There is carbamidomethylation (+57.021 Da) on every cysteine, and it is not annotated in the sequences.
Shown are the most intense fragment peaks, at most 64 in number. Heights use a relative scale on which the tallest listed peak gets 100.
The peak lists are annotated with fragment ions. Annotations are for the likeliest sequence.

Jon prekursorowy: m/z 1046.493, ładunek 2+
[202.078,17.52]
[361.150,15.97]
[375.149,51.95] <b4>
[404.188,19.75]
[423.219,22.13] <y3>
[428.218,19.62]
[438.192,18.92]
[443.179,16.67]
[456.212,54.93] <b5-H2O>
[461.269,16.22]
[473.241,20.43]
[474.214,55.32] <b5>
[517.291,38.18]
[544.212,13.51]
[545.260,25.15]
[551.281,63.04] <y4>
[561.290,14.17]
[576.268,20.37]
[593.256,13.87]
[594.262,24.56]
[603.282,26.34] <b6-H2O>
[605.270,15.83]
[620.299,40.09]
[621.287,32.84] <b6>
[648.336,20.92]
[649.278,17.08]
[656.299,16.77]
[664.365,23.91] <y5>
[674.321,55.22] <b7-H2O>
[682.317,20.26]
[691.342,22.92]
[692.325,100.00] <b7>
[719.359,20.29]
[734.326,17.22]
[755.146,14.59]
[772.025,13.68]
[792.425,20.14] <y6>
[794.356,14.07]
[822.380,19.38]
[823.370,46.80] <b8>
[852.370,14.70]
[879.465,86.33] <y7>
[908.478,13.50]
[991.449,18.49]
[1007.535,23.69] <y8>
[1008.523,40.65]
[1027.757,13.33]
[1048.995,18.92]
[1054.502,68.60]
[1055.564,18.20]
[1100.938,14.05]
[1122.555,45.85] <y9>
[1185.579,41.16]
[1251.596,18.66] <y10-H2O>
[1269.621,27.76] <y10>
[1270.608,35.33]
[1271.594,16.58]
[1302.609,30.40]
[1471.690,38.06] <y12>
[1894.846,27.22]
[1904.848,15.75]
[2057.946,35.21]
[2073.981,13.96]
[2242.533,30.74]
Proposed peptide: ATSN[+0.9840]VFAMFDQSQIQEFK [95%]
Chemical formula: C93H138N22O31S; Calculated monoisotopic mass: 2090.9619 Da; Intensity explained: 44%; Measured neutral mass: 2090.971 Da; Residues whose order the peaks leave open: A1-N4, E16-K18

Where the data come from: The sample material stems from Homo sapiens. The digestion used trypsin. The mass spectrometer was timsTOF Pro. These are deconvoluted peaks, so an ion of higher charge, the precursor included, can appear at its 1+ m/z.